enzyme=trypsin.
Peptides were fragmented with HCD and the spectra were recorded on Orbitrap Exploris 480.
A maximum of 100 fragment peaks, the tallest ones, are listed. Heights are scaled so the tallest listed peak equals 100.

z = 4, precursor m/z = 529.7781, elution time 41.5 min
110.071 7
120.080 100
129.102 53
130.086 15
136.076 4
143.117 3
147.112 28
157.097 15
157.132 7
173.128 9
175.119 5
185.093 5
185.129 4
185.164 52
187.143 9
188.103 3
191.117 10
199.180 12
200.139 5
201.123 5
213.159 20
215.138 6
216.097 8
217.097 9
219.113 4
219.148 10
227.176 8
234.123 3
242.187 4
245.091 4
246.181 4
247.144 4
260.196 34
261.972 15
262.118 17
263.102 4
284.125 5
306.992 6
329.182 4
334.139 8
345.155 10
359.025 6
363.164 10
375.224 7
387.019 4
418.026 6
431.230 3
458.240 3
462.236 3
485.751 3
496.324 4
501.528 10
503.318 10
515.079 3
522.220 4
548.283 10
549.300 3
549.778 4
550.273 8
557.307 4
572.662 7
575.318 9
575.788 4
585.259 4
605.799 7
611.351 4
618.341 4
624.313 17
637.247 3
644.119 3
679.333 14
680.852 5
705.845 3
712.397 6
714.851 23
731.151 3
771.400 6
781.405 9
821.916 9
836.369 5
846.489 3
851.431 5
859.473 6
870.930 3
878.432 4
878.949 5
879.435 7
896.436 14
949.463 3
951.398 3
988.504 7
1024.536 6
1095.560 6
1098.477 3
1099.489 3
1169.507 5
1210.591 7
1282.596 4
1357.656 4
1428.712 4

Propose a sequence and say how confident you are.
IVFNTLAFDAKDYDKDLK
Probability: 99%

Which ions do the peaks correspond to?
immonium F 120.080 | y1-H2O 129.102 | y1-NH3 130.086 | immonium Y 136.076 | y1 147.112 | LA-CO internal 157.132 | LA internal 185.129 | a2 185.164 | TL-CO internal 187.143 | NT-CO internal 188.103 | AF-CO internal 191.117 | AK internal 200.139 | b2 213.159 | TL internal 215.138 | NT internal 216.097 | AF internal 219.113 | VF-CO internal 219.148 | FN-CO internal 234.123 | y2-H2O 242.187 | VF internal 247.144 | y2 260.196 | FN internal 262.118 | FD internal 263.102 | NTL internal 329.182 | AFD internal 334.139 | FNT-H2O internal 345.155 | FNT internal 363.164 | y3 375.224 | VFNT internal 462.236 | y4 503.318 | KDYD internal 522.220 | y9++ 548.283 | b5-H2O 557.307 | b5 575.318 | y10++ 605.799 | y5 618.341 | y11++ 679.333 | y12-H2O++ 705.845 | y12++ 714.851 | y13++ 771.400 | y6 781.405 | y14++ 821.916 | y7-H2O 878.432 | y15++ 878.949 | y7 896.436 | y8 1024.536 | y9 1095.560 | y10 1210.591 | y11 1357.656 | y12 1428.712

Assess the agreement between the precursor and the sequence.
Referenced to the computed m/z of 529.7795, the error is -2.6 ppm.

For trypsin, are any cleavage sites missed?
It contains 2, located after K11 and K15.

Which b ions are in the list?
b2 and b5.

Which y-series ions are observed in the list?
y1, y2, y3, y4, y5, y6, y7, y8, y9, y10, y11, y12, y13, y14 and y15.